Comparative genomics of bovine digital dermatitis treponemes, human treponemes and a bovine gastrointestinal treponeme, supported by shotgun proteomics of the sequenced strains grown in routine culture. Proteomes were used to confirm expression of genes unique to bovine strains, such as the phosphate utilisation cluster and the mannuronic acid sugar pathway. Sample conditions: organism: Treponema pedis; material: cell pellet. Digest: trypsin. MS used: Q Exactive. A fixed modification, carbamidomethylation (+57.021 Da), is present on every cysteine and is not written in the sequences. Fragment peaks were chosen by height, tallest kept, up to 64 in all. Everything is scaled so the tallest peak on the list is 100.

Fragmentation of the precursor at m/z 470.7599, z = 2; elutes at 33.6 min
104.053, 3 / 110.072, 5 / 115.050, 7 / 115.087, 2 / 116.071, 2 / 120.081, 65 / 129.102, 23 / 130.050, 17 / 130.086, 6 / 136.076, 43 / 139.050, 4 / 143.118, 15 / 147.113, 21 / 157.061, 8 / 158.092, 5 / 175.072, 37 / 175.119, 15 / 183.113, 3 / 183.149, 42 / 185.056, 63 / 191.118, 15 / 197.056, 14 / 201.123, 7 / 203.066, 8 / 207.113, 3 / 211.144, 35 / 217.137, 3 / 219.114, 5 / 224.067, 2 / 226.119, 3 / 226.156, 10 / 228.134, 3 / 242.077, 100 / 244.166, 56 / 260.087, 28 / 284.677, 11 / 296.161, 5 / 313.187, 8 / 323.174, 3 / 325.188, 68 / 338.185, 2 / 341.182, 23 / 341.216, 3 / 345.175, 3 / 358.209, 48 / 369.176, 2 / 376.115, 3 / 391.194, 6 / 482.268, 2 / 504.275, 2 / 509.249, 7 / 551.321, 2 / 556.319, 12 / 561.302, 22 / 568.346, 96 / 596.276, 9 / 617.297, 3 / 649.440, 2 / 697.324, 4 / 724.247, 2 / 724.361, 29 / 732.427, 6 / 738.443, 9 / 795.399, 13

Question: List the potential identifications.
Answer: DSGLPINPK
Assignment confidence: confident, 99%
Lower-ranked matches: none close

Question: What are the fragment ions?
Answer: 129.102 y1-18, 130.086 y1-17, 147.113 y1, 175.072 a2, 183.149 internal LP-28, 185.056 b2-18, 203.066 b2, 211.144 internal LP, 226.156 y2-18, 228.134 internal IN, 242.077 b3-18, 244.166 y2, 260.087 b3, 284.677 y5^2, 325.188 internal PIN, 341.182 y3-17, 341.216 y6^2, 358.209 y3, 551.321 y5-17, 568.346 y5
Further peaks fit a co-eluting peptide: FAYGISER (2+), giving 175.119 y1, 219.114 b2, 391.194 y3, 504.275 y4, 561.302 y5, 724.361 y6, 795.399 y7